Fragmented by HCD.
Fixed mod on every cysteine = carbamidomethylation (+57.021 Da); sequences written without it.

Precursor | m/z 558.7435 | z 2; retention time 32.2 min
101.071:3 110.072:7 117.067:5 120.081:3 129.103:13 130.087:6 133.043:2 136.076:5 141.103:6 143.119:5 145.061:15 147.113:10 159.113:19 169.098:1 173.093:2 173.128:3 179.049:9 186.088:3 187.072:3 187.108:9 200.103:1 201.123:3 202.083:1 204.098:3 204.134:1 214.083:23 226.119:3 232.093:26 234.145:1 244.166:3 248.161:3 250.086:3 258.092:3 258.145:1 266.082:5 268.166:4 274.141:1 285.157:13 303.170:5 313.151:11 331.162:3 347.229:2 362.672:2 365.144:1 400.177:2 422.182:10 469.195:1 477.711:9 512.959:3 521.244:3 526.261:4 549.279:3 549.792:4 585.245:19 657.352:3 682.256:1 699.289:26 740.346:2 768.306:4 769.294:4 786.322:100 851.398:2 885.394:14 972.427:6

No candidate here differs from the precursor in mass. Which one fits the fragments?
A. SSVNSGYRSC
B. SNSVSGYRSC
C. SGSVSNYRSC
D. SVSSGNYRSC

C, i.e. SGSVSNYRSC. How many b and y ions match? 6 for A, 6 for B, 12 for C and 8 for D.

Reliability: confident
Matched peaks:
179.049  y1
266.082  y2
422.182  y3
585.245  y4
699.289  y5
786.322  y6
885.394  y7
972.427  y8
145.061  b2
232.093  b3
331.162  b4
851.398  b8
682.256  y5-NH3
768.306  y6-H2O
769.294  y6-NH3
477.711  y8-H2O 2+
214.083  b3-H2O
313.151  b4-H2O
117.067  a2
204.098  a3
159.113  internal SV-CO
169.098  internal SV-H2O
187.108  internal SV
202.083  internal SN
274.141  internal SVS
365.144  internal SNY
521.244  internal SNYR
133.043  immonium C(cam)
136.076  immonium Y